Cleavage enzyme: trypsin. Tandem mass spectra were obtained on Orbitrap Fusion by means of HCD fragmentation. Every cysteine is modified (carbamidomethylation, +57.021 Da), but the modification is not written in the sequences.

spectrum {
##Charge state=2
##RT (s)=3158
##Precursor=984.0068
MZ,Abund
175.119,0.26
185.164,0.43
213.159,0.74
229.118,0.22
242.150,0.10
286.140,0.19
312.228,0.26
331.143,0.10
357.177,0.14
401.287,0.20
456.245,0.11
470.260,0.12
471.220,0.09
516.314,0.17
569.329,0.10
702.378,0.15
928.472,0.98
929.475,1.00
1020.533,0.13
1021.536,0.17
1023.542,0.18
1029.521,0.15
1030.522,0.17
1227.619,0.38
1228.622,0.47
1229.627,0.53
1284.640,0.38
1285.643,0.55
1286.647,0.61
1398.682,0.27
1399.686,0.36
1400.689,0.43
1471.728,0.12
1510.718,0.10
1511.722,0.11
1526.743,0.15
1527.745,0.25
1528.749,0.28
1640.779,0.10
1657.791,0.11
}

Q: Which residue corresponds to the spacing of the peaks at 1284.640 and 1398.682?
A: Measured gap 114.042 versus residue mass 114.043: a match to asparagine (N).

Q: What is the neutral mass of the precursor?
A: 1965.999 Da, which is the difference m/z − 1.00728 multiplied by 2.

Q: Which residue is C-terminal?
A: Arginine (R)

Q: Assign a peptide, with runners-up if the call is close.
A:
1) IVVEGANGPTTPEADDILR [0.99]

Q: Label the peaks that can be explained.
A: 175.12 is y1 +R | 401.29 is y3 +IL | 516.31 is y4 +D | 702.38 is y6 +AD | 928.47 is y8 +PE | 1029.52 is y9 +T | 1227.62 is y11 +PT | 1284.64 is y12 +G | 1398.68 is y13 +N | 1526.74 is y15 +GA | 213.16 is b2 +IV | 312.23 is b3 +V | 569.33 is b6 +EGA | 1021.54 is b11-H2O | 185.16 is a2 | 229.12 is int. VE | 286.14 is int. VEG | 357.18 is int. VEGA | 929.48 is y8 isotope | 1030.52 is y9 isotope | 1228.62 is y11 isotope | 1229.63 is y11 2nd isotope | 1285.64 is y12 isotope | 1286.65 is y12 2nd isotope | 1399.69 is y13 isotope | 1400.69 is y13 2nd isotope | 1527.75 is y15 isotope | 1528.75 is y15 2nd isotope